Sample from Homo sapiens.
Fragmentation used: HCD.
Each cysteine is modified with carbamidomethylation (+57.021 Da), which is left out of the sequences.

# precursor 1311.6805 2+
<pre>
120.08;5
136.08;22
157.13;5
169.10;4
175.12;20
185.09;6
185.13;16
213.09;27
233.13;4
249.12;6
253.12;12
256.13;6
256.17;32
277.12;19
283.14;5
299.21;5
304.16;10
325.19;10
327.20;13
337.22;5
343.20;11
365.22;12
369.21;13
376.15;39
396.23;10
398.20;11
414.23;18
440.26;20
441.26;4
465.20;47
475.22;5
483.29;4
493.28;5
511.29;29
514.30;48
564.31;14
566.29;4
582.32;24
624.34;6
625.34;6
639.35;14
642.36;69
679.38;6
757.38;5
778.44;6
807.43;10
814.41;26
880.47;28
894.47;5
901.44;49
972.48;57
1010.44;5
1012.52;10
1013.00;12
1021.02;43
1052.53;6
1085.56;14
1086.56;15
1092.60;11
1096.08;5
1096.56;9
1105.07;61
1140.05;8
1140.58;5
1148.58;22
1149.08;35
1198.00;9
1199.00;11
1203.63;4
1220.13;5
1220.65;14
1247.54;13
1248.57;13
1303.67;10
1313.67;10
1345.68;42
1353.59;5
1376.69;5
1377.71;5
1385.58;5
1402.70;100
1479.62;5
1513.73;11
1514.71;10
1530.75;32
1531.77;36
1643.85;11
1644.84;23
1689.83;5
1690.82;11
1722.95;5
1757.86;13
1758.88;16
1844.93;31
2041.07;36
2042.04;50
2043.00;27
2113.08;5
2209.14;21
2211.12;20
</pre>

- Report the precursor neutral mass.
  By the relation M = (m/z − 1.00728) × 2, M is 2621.346 Da.

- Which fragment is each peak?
  175.12 y1+, 304.16 y2+, 514.30 y4+, 642.36 y5+, 757.38 y6+, 814.41 y7+, 901.44 y8+, 972.48 y9+, 1085.56 y10+, 1345.68 y12+, 1402.70 y13+, 1530.75 y14+, 1643.85 y15+, 1757.86 y16+, 1844.93 y17+, 2041.07 y19+, 1021.02 y19++, 2209.14 y21+, 1105.07 y21++, 1148.58 y22++, 185.13 b2+, 256.17 b3+, 327.20 b4+, 414.23 b5+, 511.29 b6+, 582.32 b7+, 679.38 b8+, 778.44 b9+, 1092.60 b12+, 1220.65 b13+, 624.34 y5-H2O+, 625.34 y5-NH3+, 1513.73 y14-NH3+, 1012.52 y19-NH3++, 1096.08 y21-H2O++, 1096.56 y21-NH3++, 1140.05 y22-NH3++, 396.23 b5-H2O+, 493.28 b6-H2O+, 564.31 b7-H2O+, 1203.63 b13-NH3+, 157.13 a2+, 299.21 a4+, 483.29 a6+, 169.10 internal PA, 185.09 internal SP, 256.13 internal ASP, 283.14 internal QGP, 343.20 internal LAAS, 365.22 internal PAPV, 398.20 internal PVSN, 639.35 internal PVSNLQ, 136.08 Imm-Y, 1086.56 y10+ M+1, 1149.08 y22++ M+1, 1531.77 y14+ M+1, 1758.88 y16+ M+1

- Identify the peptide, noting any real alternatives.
  - ALAASPAPVSNLQGPYLASGDQPLER: 0.99